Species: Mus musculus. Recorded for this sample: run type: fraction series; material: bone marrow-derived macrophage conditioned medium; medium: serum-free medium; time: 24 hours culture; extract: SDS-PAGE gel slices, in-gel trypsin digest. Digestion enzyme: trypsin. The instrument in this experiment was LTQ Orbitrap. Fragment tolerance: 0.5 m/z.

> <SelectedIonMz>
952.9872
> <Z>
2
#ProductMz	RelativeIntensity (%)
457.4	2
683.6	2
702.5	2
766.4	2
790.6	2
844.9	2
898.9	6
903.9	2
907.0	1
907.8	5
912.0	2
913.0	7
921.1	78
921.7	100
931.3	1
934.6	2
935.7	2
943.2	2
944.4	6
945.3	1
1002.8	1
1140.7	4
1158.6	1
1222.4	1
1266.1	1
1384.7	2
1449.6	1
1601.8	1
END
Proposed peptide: M[+15.9949]RYSPNTQVEILPQGR
P(correct): 90%
Other contenders: none close
PTMs: oxidation on M1 | Chemical formula: C81H133N25O26S | Theoretical neutral mass: 1903.9574 Da | Intensity explained: 3% | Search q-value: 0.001 | From protein: Macrophage-capping protein (Capg, P24452) | Protein's organism: Mus musculus | Precursor neutral mass: 1903.960 Da | Residues whose order the peaks leave open: M1-N6, T7-E10, P13-R16
Matched peaks: 1140.7 is y10; 683.6 is y6; 457.4 is y4